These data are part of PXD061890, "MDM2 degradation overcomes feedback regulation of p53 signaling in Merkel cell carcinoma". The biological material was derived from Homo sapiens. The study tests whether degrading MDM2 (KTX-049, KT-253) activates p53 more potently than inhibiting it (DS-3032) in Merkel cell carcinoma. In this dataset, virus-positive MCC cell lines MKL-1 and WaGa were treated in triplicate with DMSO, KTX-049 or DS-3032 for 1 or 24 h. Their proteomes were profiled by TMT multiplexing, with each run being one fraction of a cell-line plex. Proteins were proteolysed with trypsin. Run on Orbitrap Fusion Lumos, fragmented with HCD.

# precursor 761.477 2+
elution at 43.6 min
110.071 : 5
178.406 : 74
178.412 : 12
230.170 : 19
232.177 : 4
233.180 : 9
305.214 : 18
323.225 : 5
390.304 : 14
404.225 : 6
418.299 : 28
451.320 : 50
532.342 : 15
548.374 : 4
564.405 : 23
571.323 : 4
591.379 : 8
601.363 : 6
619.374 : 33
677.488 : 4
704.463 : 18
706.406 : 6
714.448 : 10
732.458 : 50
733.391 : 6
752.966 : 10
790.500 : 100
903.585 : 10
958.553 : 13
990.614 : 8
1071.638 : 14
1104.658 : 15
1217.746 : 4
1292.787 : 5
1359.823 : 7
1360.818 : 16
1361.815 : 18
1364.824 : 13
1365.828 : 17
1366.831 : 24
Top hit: [TMTpro]-INSLPEIK[TMTpro]
Reliability: near certain
Explained intensity: 63%; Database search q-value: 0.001; Protein: E3 ubiquitin-protein ligase RNF139 (RNF139, Q8WU17); Residues: 529-536; Precursor neutral mass: 1520.939 Da
Peak assignments:
110.071 : 5 <?>
178.406 : 74 <?>
178.412 : 12 <?>
230.170 : 19 <?>
232.177 : 4 <?>
233.180 : 9 <?>
305.214 : 18 <cleaved tag>
323.225 : 5 <?>
390.304 : 14 <a1>
404.225 : 6 <?>
418.299 : 28 <b1>
451.320 : 50 <y1>
532.342 : 15 <b2>
548.374 : 4 <?>
564.405 : 23 <y2>
571.323 : 4 <?>
591.379 : 8 <a3>
601.363 : 6 <b3-H2O>
619.374 : 33 <b3>
677.488 : 4 <?>
704.463 : 18 <a4>
706.406 : 6 <?>
714.448 : 10 <b4-H2O>
732.458 : 50 <b4>
733.391 : 6 <?>
752.966 : 10 <precursor-NH3++>
790.500 : 100 <y4>
903.585 : 10 <y5>
958.553 : 13 <b6>
990.614 : 8 <y6>
1071.638 : 14 <b7>
1104.658 : 15 <y7>
1217.746 : 4 <?>
1292.787 : 5 <?>
1359.823 : 7 <?>
1360.818 : 16 <?>
1361.815 : 18 <?>
1364.824 : 13 <?>
1365.828 : 17 <?>
1366.831 : 24 <?>